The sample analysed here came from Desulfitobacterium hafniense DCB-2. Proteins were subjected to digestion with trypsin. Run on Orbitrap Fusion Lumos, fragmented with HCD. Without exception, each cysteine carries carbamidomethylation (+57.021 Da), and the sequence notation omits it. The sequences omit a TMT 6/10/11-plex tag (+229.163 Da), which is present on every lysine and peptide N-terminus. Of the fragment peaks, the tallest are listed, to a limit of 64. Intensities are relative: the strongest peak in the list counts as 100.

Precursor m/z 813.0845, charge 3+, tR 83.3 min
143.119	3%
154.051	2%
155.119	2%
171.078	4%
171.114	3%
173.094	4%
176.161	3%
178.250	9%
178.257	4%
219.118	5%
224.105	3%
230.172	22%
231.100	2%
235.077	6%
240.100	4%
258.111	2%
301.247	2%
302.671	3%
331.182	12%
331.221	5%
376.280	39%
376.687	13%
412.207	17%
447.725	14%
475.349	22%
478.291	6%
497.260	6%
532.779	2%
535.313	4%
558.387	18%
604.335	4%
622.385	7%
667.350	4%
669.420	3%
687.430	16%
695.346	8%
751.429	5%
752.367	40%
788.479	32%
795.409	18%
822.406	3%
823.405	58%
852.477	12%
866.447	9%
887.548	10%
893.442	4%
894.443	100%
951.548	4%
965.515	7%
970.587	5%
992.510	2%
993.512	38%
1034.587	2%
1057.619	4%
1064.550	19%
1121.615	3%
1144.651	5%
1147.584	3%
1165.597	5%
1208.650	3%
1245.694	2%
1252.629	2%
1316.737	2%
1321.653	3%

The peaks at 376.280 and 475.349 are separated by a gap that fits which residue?
A gap of 99.069 fits valine (V), residue mass 99.068.

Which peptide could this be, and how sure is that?
TFGCGAAVATSSM(+15.99)VTEM(+15.99)VK
How sure: 99%
Close rivals: none

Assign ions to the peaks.
376.280 y1; 475.349 y2; 622.385 y3; 751.429 y4; 852.477 y5; 951.548 y6; 331.221 b1; 478.291 b2; 535.313 b3; 695.346 b4; 752.367 b5; 823.405 b6; 894.443 b7; 993.512 b8; 1064.550 b9; 1165.597 b10; 1252.629 b11; 558.387 y3-CH4SO; 687.430 y4-CH4SO; 788.479 y5-CH4SO; 887.548 y6-CH4SO; 1034.587 y7-CH4SO; 1121.615 y8-CH4SO; 1208.650 y9-CH4SO; 1147.584 b10-H2O; 1321.653 b12-H2O; 667.350 a4; 795.409 a6; 866.447 a7; 965.515 a8; 143.119 internal-AV-CO; 171.114 internal-AV; 173.094 internal-AT; 231.100 internal-TE; 235.077 internal-SM(+15.99); 230.172 cleaved tag

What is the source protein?
FeS cluster assembly scaffold protein NifU (Dhaf_3580, B8FQR0), residues 55 to 73.

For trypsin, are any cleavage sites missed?
Count: 0.

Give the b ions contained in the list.
b1, b2, b3, b4, b5, b6, b7, b8, b9, b10 and b11.